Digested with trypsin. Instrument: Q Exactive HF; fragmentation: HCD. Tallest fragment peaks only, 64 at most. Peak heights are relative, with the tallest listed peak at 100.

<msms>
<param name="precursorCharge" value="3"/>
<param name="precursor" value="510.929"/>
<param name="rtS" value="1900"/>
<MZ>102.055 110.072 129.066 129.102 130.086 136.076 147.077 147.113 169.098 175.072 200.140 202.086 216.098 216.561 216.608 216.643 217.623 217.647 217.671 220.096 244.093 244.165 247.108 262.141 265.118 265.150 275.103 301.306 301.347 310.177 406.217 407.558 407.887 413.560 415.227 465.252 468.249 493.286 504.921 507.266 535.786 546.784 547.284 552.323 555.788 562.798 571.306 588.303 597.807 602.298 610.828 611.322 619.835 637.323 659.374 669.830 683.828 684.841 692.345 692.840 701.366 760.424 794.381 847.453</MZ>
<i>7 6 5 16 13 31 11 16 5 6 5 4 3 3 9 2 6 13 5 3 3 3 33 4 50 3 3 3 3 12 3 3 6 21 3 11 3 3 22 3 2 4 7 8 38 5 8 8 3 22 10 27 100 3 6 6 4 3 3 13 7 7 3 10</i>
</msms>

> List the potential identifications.
EYPAVRYRGEYK (prob. 99%)

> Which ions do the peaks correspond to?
[(147.11, "y1 +K"), (310.18, "y2 +Y"), (535.79, "y8++"), (571.31, "y9++ +A"), (619.84, "y10++ +P"), (413.56, "y10+++"), (701.37, "y11++ +Y"), (546.78, "b9++"), (692.84, "b11++ +EY"), (129.10, "y1-H2O"), (130.09, "y1-NH3"), (147.08, "y2-NH3++"), (562.80, "y9-NH3++"), (610.83, "y10-H2O++"), (611.32, "y10-NH3++"), (275.10, "b2-H2O"), (602.30, "b10-H2O++"), (683.83, "b11-H2O++"), (102.06, "a1"), (265.12, "a2"), (504.92, "precursor-H2O+++"), (169.10, "PA internal"), (136.08, "imm(Y)")]